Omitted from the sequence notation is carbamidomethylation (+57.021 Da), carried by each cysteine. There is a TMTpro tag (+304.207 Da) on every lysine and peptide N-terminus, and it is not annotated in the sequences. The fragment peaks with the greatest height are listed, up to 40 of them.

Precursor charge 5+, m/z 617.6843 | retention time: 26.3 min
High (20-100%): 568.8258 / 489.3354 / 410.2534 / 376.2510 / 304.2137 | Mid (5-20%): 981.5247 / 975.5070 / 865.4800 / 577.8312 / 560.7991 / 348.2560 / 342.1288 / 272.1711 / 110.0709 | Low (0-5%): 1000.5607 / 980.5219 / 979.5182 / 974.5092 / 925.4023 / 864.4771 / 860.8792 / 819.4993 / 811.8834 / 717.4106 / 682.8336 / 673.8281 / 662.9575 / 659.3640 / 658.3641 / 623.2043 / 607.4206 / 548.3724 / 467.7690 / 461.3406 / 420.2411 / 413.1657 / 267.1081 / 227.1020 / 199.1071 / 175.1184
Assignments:
| m/z | ion |
|---|---|
| 376.25 | b1+ |
| 410.25 | y4++ |
| 304.21 | y2++ |
| 489.34 | b2+ |
| 560.80 | y7++ |
| 348.26 | a1+ |
| 342.13 | internal-PED |
| 110.07 | imm(H) |
| 461.34 | a2+ |
| 467.77 | y5++ |
| 811.88 | b13-H3PO4++ |
| 199.11 | internal-PE-CO |
| 413.17 | internal-PEDA |
| 175.12 | y1+ |
| 227.10 | internal-PE |
| 682.83 | y9++ |
| 860.88 | b13++ |
| 673.83 | y9-H2O++ |
| 267.11 | internal-HE |
| 1000.56 | b7+ |
| 819.50 | y4+ |
| 607.42 | y2+ |
What it could be:
#1 AIPEDAVHEDS[Phospho]GDEDGEDPDKR, 0.90
PTMs: phosphorylation on S11
Elemental formula: C112[13C]14H197N30[15N]4O53P
Calculated mass: 3083.3854 Da
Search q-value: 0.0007
Protein's organism: Homo sapiens
Neutral mass: 3083.385 Da
Cleavage: one end was not made by the enzyme
Residues the ladder does not order: P3-V7, H8-D13, E14-D15, G16-E17, P19-D20

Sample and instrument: Species of origin: Homo sapiens. For digestion, trypsin was used. Fragmentation: HCD; instrument: Orbitrap Eclipse.